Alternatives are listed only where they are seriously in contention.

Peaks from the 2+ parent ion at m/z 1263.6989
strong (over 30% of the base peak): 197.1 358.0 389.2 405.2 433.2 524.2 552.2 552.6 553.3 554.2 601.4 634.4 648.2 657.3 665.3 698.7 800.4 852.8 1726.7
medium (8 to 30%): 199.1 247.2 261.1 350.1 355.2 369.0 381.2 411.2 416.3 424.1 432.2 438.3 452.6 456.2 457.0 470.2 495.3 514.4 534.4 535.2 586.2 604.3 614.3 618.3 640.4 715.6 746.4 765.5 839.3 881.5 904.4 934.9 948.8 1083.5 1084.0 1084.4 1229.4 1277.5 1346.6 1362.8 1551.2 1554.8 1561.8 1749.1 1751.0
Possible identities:
1. M(ox)LQYIIPVIATAIVSYTVNSSVK (90%)
PTMs: oxidation on M1
Chemical formula: C116H192N26O34S
Calculated monoisotopic mass: 2525.3815 Da
Precursor error: +0.7 ppm
From protein: SPFH domain, Band 7 family protein (Tery_4181, Q10X38)
Organism: Trichodesmium erythraeum
Neutral mass: 2525.383 Da
Peak labels:
552.2: b4
524.2: a4
389.2: b3
634.4: y12++
665.3: b5
261.1: b2
1083.5: y10
534.4: y5
1749.1: y17

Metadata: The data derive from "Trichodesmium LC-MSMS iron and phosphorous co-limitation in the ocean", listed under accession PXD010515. The sample was taken from Trichodesmium erythraeum IMS101. Sample details: strain: IMS101. The proteins underwent trypsin digestion. Spectrometer: Orbitrap Fusion. Fragment masses are of low resolution, good to about 0.5 m/z.